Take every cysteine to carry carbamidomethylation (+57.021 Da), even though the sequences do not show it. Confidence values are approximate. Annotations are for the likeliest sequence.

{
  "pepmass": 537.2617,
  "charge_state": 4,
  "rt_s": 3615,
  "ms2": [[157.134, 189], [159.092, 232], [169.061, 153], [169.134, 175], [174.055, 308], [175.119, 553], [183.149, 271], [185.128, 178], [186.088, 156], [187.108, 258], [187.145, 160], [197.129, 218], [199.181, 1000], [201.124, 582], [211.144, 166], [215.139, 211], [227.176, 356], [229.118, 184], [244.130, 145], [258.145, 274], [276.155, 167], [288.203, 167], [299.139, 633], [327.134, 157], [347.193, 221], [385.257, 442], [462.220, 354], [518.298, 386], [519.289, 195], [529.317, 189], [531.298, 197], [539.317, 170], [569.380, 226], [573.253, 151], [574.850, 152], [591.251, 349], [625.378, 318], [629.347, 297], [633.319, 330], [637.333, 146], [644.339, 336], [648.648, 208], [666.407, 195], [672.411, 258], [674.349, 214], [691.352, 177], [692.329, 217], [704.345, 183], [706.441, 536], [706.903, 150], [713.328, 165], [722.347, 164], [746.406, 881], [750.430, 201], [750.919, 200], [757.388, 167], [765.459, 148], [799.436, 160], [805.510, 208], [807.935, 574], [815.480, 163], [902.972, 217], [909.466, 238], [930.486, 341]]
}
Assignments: 276.155: y2 +EK, 347.193: y3 +A, 462.220: y4 +D, 591.251: y5 +E, 704.345: y6 +L, 692.329: y17 3+, 186.088: b2 +AN, 258.145: y2-H2O, 573.253: y5-H2O, 169.061: b2-NH3, 713.328: b12-NH3 2+
Match: ANEDELKRLDEELEDAEK
Probability: 90%
Close rivals: none in contention
Mods: none
Chemical formula: C88H144N24O38
From protein: 26S proteasome non-ATPase regulatory subunit 6 (PSMD6, Q15008)
Species: Homo sapiens
Residues whose order the peaks leave open: E3-E12, E17-K18

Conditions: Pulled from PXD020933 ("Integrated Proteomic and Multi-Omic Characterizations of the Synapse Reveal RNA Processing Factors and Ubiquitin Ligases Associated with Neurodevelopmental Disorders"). Species listed for the study: Homo sapiens and Mus musculus. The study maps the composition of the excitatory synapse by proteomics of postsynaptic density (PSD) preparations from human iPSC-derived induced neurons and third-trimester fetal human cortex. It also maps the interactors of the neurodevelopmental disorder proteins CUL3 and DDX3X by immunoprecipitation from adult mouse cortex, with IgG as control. Conditions of this sample: strain: hiPSC-derived induced neurons; material: induced neurons; time: 3 weeks; extract: postsynaptic density fraction. Enzyme: trypsin. Mass spectrometer Q Exactive, fragmentation HCD.